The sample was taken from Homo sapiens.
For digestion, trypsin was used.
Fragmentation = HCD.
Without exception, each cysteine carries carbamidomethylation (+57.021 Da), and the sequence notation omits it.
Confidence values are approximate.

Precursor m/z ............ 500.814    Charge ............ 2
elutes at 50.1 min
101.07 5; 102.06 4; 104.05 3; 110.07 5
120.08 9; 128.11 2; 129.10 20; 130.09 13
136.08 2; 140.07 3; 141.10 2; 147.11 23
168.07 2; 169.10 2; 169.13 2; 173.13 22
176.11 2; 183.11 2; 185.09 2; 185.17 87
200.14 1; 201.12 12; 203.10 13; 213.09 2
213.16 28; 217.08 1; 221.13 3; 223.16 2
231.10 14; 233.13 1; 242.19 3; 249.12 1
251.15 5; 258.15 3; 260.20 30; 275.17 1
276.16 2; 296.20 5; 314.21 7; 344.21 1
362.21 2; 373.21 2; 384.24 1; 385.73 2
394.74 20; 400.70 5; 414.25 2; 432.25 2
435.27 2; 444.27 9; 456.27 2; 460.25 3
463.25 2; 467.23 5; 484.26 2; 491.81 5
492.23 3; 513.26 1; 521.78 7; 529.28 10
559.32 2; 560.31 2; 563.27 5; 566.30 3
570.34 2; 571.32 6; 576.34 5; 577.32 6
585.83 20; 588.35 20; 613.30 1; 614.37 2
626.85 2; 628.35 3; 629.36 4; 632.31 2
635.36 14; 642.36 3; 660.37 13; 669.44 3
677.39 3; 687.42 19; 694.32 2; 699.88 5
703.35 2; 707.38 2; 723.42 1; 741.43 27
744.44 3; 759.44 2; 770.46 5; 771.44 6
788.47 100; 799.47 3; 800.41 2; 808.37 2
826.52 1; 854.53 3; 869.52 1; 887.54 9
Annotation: [(147.11, "y1 +K"), (260.20, "y2 +L"), (588.35, "y5 +GRD"), (687.42, "y6 +V"), (344.21, "y6^2"), (788.47, "y7 +T"), (394.74, "y7^2"), (887.54, "y8 +V"), (444.27, "y8^2"), (213.16, "b2 +LV"), (314.21, "b3 +T"), (741.43, "b7"), (129.10, "y1-18"), (130.09, "y1-17"), (242.19, "y2-18"), (570.34, "y5-18"), (571.32, "y5-17"), (770.46, "y7-18"), (771.44, "y7-17"), (385.73, "y7-18^2"), (869.52, "y8-18"), (435.27, "y8-18^2"), (296.20, "b3-18"), (723.42, "b7-18"), (185.17, "a2"), (491.81, "precursor-18^2"), (173.13, "int(VT-28)"), (183.11, "int(VT-18)"), (201.12, "int(VT)"), (258.15, "int(TVG)"), (414.25, "int(TVGR)")]
Assignment: LVTVGRDLK
Conf.: 99%
Alternative assignments: none
Explained intensity: 66%
Bonds covered: 6 of 8
Species: Homo sapiens
Neutral mass: 999.613 Da
Stretches of unproven order: G5-D7